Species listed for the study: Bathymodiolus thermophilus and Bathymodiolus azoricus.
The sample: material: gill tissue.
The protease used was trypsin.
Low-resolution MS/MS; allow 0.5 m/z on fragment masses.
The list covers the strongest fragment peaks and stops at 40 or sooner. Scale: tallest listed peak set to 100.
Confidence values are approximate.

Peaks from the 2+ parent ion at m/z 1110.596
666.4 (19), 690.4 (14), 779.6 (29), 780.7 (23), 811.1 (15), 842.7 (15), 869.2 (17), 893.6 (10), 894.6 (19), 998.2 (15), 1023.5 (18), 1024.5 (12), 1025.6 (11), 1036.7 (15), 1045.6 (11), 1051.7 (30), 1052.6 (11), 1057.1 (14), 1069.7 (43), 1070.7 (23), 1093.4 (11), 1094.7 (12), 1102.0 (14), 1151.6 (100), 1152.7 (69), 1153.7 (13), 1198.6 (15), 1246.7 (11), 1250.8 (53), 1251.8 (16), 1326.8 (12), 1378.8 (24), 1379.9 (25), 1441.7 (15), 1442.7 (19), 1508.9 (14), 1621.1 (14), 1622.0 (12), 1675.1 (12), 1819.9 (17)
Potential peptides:
1. ILEEDLEKVGAEDIHQLLR (confident)
Calculated monoisotopic mass: 2219.1798 Da
Matched intensity: 71%
Bonds covered: 10 of 18
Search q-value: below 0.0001
From protein: AprA (aprA, A8JZM1)
Precursor neutral mass: 2219.177 Da
Stretches of unproven order: I1-D5, L6-E7, H15-Q16, L17-R19
What each peak is: 666.4: y5, 779.6: y6 +I, 894.6: y7 +D, 1023.5: y8 +E, 1094.7: y9 +A, 1151.6: y10 +G, 1250.8: y11 +V, 1378.8: y12 +K, 1621.1: y14 +LE, 811.1: y14++, 1069.7: b9, 1326.8: b12 +GAE, 1441.7: b13 +D, 1819.9: b16 +IHQ, 1051.7: b9-H2O, 1102.0: prec-H2O++, 1024.5: y8 isotope, 1052.6: b9-H2O isotope, 1070.7: b9 isotope, 1152.7: y10 isotope, 1251.8: y11 isotope, 1379.9: y12 isotope, 1622.0: y14 isotope